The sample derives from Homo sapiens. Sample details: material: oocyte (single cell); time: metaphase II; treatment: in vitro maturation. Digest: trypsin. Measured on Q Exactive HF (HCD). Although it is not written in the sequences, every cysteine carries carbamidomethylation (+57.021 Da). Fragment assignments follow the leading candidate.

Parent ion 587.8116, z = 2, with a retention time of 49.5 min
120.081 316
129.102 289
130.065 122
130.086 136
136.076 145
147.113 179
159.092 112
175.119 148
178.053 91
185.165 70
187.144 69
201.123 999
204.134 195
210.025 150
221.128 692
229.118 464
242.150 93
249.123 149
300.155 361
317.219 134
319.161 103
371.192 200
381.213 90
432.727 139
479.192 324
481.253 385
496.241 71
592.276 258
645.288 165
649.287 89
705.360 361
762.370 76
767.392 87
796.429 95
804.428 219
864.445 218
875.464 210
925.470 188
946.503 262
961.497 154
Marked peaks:
* 147.113 = y1 +K
* 204.134 = y2 +G
* 319.161 = y3 +N[+0.9840]
* 479.192 = y4 +C
* 592.276 = y5 +I
* 705.360 = y6 +L
* 804.428 = y7 +V
* 875.464 = y8 +A
* 946.503 = y9 +A
* 229.118 = b2 +DI
* 300.155 = b3 +A
* 371.192 = b4 +A
* 129.102 = y1-H2O
* 130.086 = y1-NH3
* 201.123 = a2
* 242.150 = int(AAV)
ID: DIAAVLICN[+0.9840]GK
Chance of being right: 99%
Alternative assignments: nothing close
Mods: deamidation on N9
Precursor mass error: +1.9 ppm
Share of listed intensity explained: 54%
Bond coverage: 9 of 10
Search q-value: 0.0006
Source protein: NACHT, LRR and PYD domains-containing protein 9 (NLRP9, Q7RTR0)
Location: 847-857
Species: Homo sapiens
Stretches of unproven order: D1-I2